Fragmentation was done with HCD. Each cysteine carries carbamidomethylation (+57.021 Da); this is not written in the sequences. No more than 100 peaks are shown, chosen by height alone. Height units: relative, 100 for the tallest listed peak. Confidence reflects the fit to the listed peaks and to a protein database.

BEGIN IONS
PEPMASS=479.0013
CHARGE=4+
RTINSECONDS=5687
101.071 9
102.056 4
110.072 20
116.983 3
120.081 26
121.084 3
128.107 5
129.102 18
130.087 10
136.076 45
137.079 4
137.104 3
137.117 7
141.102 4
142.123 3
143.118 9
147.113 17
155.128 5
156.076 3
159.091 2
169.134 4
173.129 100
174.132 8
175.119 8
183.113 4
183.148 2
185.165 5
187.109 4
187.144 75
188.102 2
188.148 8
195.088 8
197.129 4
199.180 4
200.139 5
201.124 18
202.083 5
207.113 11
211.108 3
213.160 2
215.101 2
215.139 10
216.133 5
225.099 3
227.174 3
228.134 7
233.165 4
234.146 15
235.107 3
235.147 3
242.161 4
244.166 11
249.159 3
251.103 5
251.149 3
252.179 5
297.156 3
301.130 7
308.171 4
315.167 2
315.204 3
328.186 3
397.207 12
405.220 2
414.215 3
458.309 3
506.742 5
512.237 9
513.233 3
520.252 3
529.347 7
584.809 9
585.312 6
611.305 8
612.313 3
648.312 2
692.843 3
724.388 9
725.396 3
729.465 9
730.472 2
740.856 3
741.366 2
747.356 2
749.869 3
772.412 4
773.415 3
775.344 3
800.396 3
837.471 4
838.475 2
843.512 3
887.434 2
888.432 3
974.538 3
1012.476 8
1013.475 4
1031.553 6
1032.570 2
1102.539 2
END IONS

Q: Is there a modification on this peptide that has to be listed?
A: Yes, specifically deamidation on N7.

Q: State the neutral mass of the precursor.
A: It is 1911.976 Da, since (m/z − 1.00728) × 4 gives that value.

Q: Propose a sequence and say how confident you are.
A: SLTLNTN[Deamidated]HGHILVDYSK
Confidence: fairly confident

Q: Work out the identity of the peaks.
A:
110.072 H immonium
129.102 y1-H2O
130.087 y1-NH3
136.076 Y immonium
137.079 Y immonium 13C
147.113 y1
173.129 a2
174.132 a2 13C
183.113 b2-H2O
185.165 int. LV-CO
187.109 int. VD-CO
187.144 int. LT-CO
188.148 int. LT-CO 13C
195.088 int. HG
197.129 int. LT-H2O
199.180 int. IL-CO
200.139 int. LN-CO
201.124 b2
213.160 int. LV
215.101 int. VD
215.139 int. LT
216.133 y2-H2O
227.174 int. IL
228.134 int. LN
234.146 y2
235.147 y2 13C
251.103 int. YS
251.149 int. HI
308.171 int. GHI
328.186 int. LVD
397.207 y3
512.237 y4
584.809 y10++
585.312 y10++ 13C
611.305 y5
612.313 y5 13C
692.843 y12++
724.388 y6
725.396 y6 13C
740.856 y13-H2O++
749.869 y13++
837.471 y7
838.475 y7 13C
974.538 y8
1031.553 y9

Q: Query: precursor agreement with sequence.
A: The computed m/z is 478.9995; the error is therefore +3.7 ppm.

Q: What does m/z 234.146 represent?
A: The peak at m/z 234.146 is y2: the last 2 residues (SK), charge 1+.